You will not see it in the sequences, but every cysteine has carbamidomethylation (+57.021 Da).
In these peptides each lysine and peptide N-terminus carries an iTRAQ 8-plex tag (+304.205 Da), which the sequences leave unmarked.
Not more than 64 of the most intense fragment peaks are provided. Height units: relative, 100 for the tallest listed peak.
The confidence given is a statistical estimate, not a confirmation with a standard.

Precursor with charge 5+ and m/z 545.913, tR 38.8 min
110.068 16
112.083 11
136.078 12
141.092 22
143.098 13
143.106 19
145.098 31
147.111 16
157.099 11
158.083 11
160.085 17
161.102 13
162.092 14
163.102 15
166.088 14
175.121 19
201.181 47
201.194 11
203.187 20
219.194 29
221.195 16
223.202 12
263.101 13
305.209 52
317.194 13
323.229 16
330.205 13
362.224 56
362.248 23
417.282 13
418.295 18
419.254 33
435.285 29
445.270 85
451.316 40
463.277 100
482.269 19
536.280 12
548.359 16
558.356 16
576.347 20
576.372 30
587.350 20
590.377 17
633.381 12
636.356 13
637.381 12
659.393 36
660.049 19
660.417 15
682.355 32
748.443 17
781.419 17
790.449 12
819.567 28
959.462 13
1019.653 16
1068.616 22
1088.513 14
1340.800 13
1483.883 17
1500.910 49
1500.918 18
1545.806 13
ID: GTITAASGFDPLRDAEVLRK - probable, 90%
Formula: C106[13C]14H201N33[15N]2O36; Calculated mass: 2724.5384 Da; Share of listed intensity explained: 39%; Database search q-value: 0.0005; Species: Mus musculus; Observed mass: 2724.529 Da; Order taken from the database: G1-T2, T4-A5, S7-D10, P11-D14, A15-E16, V17-R19
Assignments:
110.068 16 n/a
112.083 11 n/a
136.078 12 n/a
141.092 22 n/a
143.098 13 n/a
143.106 19 n/a
145.098 31 n/a
147.111 16 n/a
157.099 11 n/a
158.083 11 n/a
160.085 17 n/a
161.102 13 n/a
162.092 14 n/a
163.102 15 n/a
166.088 14 n/a
175.121 19 n/a
201.181 47 n/a
201.194 11 n/a
203.187 20 n/a
219.194 29 n/a
221.195 16 n/a
223.202 12 n/a
263.101 13 n/a
305.209 52 whole tag
317.194 13 n/a
323.229 16 n/a
330.205 13 n/a
362.224 56 n/a
362.248 23 n/a
417.282 13 n/a
418.295 18 n/a
419.254 33 n/a
435.285 29 a2+
445.270 85 b2-H2O+
451.316 40 y1+
463.277 100 b2+
482.269 19 int. DPLR
536.280 12 n/a
548.359 16 a3+
558.356 16 b3-H2O+
576.347 20 n/a
576.372 30 b3+
587.350 20 n/a
590.377 17 n/a
633.381 12 n/a
636.356 13 y14+++
637.381 12 y8-NH3++
659.393 36 b4-H2O+
660.049 19 y15+++
660.417 15 n/a
682.355 32 n/a
748.443 17 b5+
781.419 17 n/a
790.449 12 n/a
819.567 28 y4+
959.462 13 n/a
1019.653 16 y6+
1068.616 22 n/a
1088.513 14 n/a
1340.800 13 n/a
1483.883 17 y10-NH3+
1500.910 49 n/a
1500.918 18 y10+
1545.806 13 n/a

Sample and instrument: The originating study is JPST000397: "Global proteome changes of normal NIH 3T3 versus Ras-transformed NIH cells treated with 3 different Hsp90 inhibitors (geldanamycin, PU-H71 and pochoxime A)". Sample from Mus musculus. An isogenic pair of normal and Ras-transformed NIH-3T3 mouse fibroblasts was used to test how three chemically different Hsp90 inhibitors (geldanamycin, PU-H71, pochoxime A) change the proteome, and whether transformed cells are more sensitive. Cells were treated at IC25 doses or with DMSO for 24 h, and the eight conditions were multiplexed with iTRAQ 8-plex in three biological experiments, each fractionated before LC-MS/MS. Recorded for this sample: material: cultured fibroblast cells; time: 24 h treatment; medium: DMEM with 10% fetal bovine serum; mixed in run: normal NIH-3T3 and Ras-transformed NIH-3T3 cells treated with vehicle (DMSO), geldanamycin, PU-H71 or pochoxime A. Protease used: trypsin. Instrument = TripleTOF 5600.